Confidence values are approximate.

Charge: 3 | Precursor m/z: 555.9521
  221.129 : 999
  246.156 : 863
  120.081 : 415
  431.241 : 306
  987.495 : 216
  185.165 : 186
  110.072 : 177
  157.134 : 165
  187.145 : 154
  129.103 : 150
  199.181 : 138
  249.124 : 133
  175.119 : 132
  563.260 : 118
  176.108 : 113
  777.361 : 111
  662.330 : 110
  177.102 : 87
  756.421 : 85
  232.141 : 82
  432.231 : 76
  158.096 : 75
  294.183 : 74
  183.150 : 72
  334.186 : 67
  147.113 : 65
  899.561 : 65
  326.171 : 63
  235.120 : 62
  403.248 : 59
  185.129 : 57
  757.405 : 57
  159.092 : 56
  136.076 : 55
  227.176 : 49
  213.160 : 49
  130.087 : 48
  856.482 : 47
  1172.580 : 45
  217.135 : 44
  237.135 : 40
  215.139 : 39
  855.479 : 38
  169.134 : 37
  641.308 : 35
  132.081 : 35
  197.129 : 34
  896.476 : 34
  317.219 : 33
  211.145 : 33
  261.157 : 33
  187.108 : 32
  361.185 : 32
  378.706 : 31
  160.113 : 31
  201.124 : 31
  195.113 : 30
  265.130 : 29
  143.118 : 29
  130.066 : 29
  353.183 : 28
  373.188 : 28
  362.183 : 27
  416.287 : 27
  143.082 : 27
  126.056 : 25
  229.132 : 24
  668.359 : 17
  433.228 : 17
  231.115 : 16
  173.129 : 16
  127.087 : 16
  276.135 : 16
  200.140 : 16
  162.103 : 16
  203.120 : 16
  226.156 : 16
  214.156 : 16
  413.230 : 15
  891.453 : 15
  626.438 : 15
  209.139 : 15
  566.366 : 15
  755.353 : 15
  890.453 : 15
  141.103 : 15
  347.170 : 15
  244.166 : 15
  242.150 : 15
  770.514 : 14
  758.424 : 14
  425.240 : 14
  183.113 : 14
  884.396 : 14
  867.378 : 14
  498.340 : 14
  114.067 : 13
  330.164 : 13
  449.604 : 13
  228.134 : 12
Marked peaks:
110.07	Imm-H
120.08	Imm-F
169.13	internal PV-CO
175.12	y_1
183.15	internal PL-CO
195.11	internal PP
197.13	internal PV
209.14	internal VH-CO
211.15	internal PL
221.13	a_2
229.13	y_2-NH3
231.12	b_2-H2O
235.12	internal HP
237.14	internal VH
246.16	y_2
249.12	b_2
294.18	internal PPV
326.17	internal PLD
334.19	internal PVH
361.19	y_3
425.24	internal PLDV
431.24	internal PPVH
563.26	y_5
662.33	y_6
777.36	y_7
987.50	y_9
Proposed peptides: {"TFPPVHPLDVMADAR": 0.99}
Modified residues: none
Monoisotopic mass: 1664.8345 Da
Precursor mass error: +0.0 ppm
Share of listed intensity explained: 58%
From protein: Nuclear receptor corepressor 2 (NCOR2, Q9Y618)
Protein's organism: Homo sapiens
Measured neutral mass: 1664.834 Da

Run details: The sample was taken from Homo sapiens. Proteins were proteolysed with trypsin. Fragmented using HCD.